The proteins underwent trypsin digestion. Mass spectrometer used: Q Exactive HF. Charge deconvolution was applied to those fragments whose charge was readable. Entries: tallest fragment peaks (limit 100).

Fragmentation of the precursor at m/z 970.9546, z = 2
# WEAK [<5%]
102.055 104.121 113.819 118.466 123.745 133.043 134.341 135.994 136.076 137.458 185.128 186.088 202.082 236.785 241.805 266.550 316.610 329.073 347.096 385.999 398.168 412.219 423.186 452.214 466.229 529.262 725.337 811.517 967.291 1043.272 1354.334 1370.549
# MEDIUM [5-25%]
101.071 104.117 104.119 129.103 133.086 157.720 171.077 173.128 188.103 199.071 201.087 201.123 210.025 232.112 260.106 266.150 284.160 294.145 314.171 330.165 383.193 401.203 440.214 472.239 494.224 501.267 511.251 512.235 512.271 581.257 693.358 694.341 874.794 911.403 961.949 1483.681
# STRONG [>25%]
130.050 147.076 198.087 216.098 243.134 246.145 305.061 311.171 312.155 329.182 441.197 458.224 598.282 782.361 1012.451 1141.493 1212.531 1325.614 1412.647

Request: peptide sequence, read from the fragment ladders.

The 2+ precursor at m/z 970.9546 corresponds to a neutral mass of 1939.895 Da.

y series from the C-terminal end, starting value H2O + H+ (19.018):
y1 147.076: +128.058 = Q
y2 246.145: +99.069 = V
y ion 725.337: +479.192 = an open gap
y ion 782.361: +57.024 = G
y ion 911.403: +129.042 = E
y ion 1012.451: +101.048 = T
y ion 1141.493: +129.042 = E
y ion 1212.531: +71.038 = A
y ion 1325.614: +113.083 = L/I
y ion 1412.647: +87.033 = S
y ion 1483.681: +71.034 = A
From the last y ion to the whole peptide (MH+): 457.22 = an open gap

Stepping through the b ions from the N-terminus, beginning from a proton (1.007):
b2 216.098: +215.091 = a gap that could be N + T, or Q + S
b3 329.182: +113.084 = L/I
b4 458.224: +129.042 = E
b5 529.262: +71.038 = A

Together the steps give [gap 215.091]LEASLAETEG[gap 479.192]VQ, with each open stretch written as its mass. L is written for L/I.

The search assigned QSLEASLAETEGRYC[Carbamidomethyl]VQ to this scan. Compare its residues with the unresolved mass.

QS accounts for the 215.091 gap (calc. 215.091).
RYC[Carbamidomethyl] accounts for the 479.192 gap (calc. 479.195).
Peptide mass: 1939.895 Da (calculated).

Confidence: almost certain
What each peak is: 147.08 y1, 246.15 y2, 725.34 y5, 782.36 y6, 911.40 y7, 1012.45 y8, 1141.49 y9, 1212.53 y10, 1325.61 y11, 1412.65 y12, 1483.68 y13, 216.10 b2, 329.18 b3, 458.22 b4, 529.26 b5, 130.05 y1-NH3, 198.09 b2-H2O, 199.07 b2-NH3, 311.17 b3-H2O, 312.16 b3-NH3, 440.21 b4-H2O, 441.20 b4-NH3, 511.25 b5-H2O, 512.24 b5-NH3, 598.28 b6-H2O, 101.07 a1, 188.10 a2, 501.27 a5, 961.95 prec-H2O++, 173.13 int. SL-CO, 185.13 int. LA, 201.09 int. EA, 201.12 int. SL, 232.11 int. C[Carbamidomethyl]V-CO, 243.13 int. LE, 260.11 int. C[Carbamidomethyl]V, 314.17 int. LEA, 330.17 int. SLE, 401.20 int. SLEA, 102.06 immonium E, 133.04 immonium C(cam), 136.08 immonium Y